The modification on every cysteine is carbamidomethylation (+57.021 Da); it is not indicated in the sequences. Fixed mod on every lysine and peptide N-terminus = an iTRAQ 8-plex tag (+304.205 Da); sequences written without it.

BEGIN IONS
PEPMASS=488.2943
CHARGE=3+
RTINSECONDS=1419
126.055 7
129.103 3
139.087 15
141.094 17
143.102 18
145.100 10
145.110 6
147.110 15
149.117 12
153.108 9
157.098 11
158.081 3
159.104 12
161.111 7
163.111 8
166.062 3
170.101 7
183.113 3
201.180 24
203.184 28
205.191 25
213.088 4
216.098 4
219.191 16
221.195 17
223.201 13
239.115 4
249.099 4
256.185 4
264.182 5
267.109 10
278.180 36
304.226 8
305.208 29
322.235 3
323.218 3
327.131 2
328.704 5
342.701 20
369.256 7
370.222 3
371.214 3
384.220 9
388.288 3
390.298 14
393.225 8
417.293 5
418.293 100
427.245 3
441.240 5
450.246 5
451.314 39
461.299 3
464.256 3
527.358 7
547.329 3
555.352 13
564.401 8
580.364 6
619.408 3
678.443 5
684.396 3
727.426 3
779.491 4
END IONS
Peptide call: IHETNLK, probability 99%
Elemental formula: C51[13C]14H111N17[15N]2O18; Explained intensity: 40%; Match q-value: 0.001; Precursor neutral mass: 1461.861 Da; Residues the ladder does not order: none
Fragment ions: b2 2+ 278.18, b3 2+ 342.70, b4-H2O 2+ 384.22, a1 390.30, b4 2+ 393.23, b1 418.29, b5-H2O 2+ 441.24, b5 2+ 450.25, y1 451.31, a2 527.36, b2 555.35, y2 564.40, y3 678.44, b3 684.40, y4 779.49

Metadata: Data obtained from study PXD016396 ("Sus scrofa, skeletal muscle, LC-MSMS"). Organism of origin: Sus scrofa domesticus. Muscle lysed in SDS/urea buffer with PMSF, reduced with TCEP, alkylated with iodoacetamide, trypsin digested, iTRAQ 8-plex labelled, pooled and fractionated; nano-LC-MS/MS on an Orbitrap instrument. Conditions of this sample: run type: fraction series; strain: Duroc x Landrace x Large White crossbred; material: longissimus dorsi skeletal muscle; multiplexed diets: control (1.31% lysine), lysine deficiency (0.83% lysine), lysine rescue, pooled reference; fraction: 12. Digestion of the proteins employed trypsin. For these measurements the instrument was Orbitrap Fusion and fragmentation was done by HCD.